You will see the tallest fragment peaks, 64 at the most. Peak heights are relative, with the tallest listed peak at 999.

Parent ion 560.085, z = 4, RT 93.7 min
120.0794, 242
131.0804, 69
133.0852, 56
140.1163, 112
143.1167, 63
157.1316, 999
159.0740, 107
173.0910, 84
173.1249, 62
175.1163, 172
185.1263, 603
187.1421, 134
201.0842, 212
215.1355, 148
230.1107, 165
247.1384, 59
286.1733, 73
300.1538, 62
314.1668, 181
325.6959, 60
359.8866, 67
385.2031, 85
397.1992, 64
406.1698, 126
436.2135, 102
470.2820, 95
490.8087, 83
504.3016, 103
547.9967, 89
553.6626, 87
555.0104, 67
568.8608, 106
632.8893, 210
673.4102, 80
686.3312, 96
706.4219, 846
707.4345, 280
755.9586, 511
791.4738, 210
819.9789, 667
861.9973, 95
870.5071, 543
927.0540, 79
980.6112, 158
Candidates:
* ALEALTGAVFQRPPLISAVKR, probability 99%
Modified residues: none; Chemical formula: C102H173N29O27; Calculated mass: 2236.3056 Da; Matched intensity: 81%; Cleavages seen: 12 of 20; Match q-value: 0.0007; Neutral mass: 2236.311 Da
Annotation:
  175.1163 y1
  980.6112 y9
  490.8087 y9(2+)
  568.8608 y10(2+)
  632.8893 y11(2+)
  706.4219 y12(2+)
  755.9586 y13(2+)
  504.3016 y13(3+)
  791.4738 y14(2+)
  819.9789 y15(2+)
  870.5071 y16(2+)
  927.0540 y17(2+)
  185.1263 b2
  314.1668 b3
  385.2031 b4
  861.9973 y16-NH3(2+)
  157.1316 a2
  286.1733 a3
  131.0804 TG-CO internal
  159.0740 TG internal
  173.0910 EA-CO internal
  187.1421 LT-CO internal
  201.0842 EA internal
  215.1355 LT internal
  230.1107 TGA internal
  120.0794 immonium F

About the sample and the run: Experimental condition: organism: Nicotiana benthamiana. Proteolysis: trypsin. Tandem mass spectra were obtained on Orbitrap Exploris 480 by means of HCD fragmentation.